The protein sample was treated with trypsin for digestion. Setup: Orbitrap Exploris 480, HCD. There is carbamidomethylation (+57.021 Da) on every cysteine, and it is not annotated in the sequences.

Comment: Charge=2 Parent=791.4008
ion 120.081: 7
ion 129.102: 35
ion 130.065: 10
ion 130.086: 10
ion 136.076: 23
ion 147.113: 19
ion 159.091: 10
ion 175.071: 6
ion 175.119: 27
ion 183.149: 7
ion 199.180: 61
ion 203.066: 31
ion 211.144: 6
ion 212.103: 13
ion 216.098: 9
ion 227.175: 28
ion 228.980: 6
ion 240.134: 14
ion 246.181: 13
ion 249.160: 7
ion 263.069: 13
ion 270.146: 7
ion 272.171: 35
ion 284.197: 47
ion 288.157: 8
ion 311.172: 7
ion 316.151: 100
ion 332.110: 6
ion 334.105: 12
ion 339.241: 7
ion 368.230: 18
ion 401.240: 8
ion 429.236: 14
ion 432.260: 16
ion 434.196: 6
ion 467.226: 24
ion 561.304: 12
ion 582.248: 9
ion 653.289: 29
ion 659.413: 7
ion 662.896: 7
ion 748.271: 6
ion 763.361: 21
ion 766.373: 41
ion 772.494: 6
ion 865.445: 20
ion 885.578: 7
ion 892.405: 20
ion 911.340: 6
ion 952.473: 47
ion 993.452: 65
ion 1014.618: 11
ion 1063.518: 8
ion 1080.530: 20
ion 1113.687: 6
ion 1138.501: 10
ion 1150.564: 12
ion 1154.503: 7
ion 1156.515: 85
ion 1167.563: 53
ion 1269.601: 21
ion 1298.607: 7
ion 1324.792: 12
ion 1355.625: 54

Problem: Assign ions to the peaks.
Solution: 136.076 -> Imm-Y, 175.119 -> y1, 199.180 -> a2, 227.175 -> b2, 284.197 -> b3, 467.226 -> y3, 582.248 -> y4, 653.289 -> y5, 766.373 -> y6, 865.445 -> y7, 952.473 -> y8, 1080.530 -> y9, 1167.563 -> y10, 1298.607 -> y11, 1355.625 -> y12

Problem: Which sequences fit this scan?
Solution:
1. ILGMSQSVIADYER, 99%
Likely interfering peptide: EKPNVELILNSVVK, charge 2, m/z 791.47; its peaks: 147.113 -> y1, 246.181 -> y2, 659.413 -> y6, 772.494 -> y7, 885.578 -> y8, 1014.618 -> y9, 1113.687 -> y10